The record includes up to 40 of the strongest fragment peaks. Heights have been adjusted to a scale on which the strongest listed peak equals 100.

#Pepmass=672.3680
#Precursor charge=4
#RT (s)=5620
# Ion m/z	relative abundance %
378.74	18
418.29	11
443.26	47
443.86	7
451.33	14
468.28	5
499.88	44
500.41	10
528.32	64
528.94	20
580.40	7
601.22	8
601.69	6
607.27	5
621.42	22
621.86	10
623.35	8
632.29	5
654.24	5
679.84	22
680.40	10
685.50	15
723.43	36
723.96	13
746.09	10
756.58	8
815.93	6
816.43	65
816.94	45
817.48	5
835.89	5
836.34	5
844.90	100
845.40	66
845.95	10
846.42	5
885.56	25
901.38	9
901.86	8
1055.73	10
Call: [+304.2071]-LPGIAELGWSPAATHDWEK[+304.2071] (prob. 99%)
Mass error: +0.6 ppm; Backbone bonds with an ion: 10 of 18; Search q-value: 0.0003; Protein match: beta-N-acetylhexosaminidase (KY5_2925c, A0A291Q8Z3); Location: 489-507; Taxon: Streptomyces formicae; Measured neutral mass: 2685.443 Da
Marked peaks:
451.33	y(1)
580.40	y(2)
679.84	y(9)^2+
723.43	y(10)^2+
816.43	y(11)^2+
844.90	y(12)^2+
901.38	y(13)^2+
418.29	b(1)
685.50	b(4)
756.58	b(5)
378.74	b(5)^2+
885.56	b(6)
443.26	b(6)^2+
1055.73	b(8)
528.32	b(8)^2+
621.42	b(9)^2+
835.89	y(12)-H2O^2+

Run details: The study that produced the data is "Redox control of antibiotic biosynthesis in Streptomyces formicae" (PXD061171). Species of origin: Streptomyces formicae. Sample conditions: material: whole-cell biomass; medium: SFM agar; time: 5 days growth. Digestion was done with trypsin. Note that the data were acquired on Orbitrap Eclipse with CID fragmentation. Fragment masses are of low resolution, good to about 0.5 m/z.